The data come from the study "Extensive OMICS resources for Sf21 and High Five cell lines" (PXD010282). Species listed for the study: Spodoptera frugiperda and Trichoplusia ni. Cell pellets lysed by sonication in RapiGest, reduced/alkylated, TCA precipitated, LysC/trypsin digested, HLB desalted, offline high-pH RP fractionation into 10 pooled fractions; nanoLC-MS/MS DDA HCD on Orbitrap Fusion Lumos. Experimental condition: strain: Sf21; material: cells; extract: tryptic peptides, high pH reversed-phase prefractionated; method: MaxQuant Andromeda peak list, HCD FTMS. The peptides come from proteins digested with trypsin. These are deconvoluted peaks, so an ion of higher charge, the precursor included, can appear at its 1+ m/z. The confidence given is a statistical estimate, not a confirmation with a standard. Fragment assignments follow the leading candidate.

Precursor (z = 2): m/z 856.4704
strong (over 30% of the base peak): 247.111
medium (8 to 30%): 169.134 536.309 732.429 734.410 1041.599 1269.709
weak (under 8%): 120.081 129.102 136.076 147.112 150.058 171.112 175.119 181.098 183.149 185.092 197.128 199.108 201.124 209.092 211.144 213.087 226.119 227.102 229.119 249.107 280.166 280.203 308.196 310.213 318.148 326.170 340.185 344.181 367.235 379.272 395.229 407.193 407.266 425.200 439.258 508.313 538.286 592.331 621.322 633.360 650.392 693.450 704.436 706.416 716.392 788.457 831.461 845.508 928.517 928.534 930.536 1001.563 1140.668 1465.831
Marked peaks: 150.06 = y1 +M | 247.11 = y2 +P | 211.14 = b2 +LP | 340.19 = b3 +E | 538.29 = b5 +PT | 734.41 = b7 +PV | 831.46 = b8 +P | 928.52 = b9 +P | 1041.60 = b10 +I | 1140.67 = b11 +V | 1269.71 = b12 +E | 1465.83 = b14 +PV | 716.39 = b7-H2O | 183.15 = a2 | 706.42 = a7 | 169.13 = internal-PV-CO | 171.11 = internal-PT-CO | 181.10 = internal-PT-H2O | 197.13 = internal-PV | 199.11 = internal-PT | 201.12 = internal-VE-CO | 209.09 = internal-PE-H2O | 227.10 = internal-PE | 229.12 = internal-VE | 308.20 = internal-PPI | 310.21 = internal-PIV | 326.17 = internal-VEP | 395.23 = internal-PTPV | 407.27 = internal-VPPI | 425.20 = internal-PEPT | 439.26 = internal-PIVE | 536.31 = internal-PPIVE | 621.32 = internal-PEPTPV | 633.36 = internal-PPIVEP
Sequence: LPEPTPVPPIVEPVPM
Posterior probability: 99%
Formula: C81H130N16O22S | Calculated mass: 1710.9266 Da | Precursor mass error: -0.2 ppm | Intensity explained: 77% | Neutral mass: 1710.926 Da | Peptide ends: one end was not made by the enzyme | Residues whose order the peaks leave open: L1-P2, P4-T5, P6-V7, P13-V14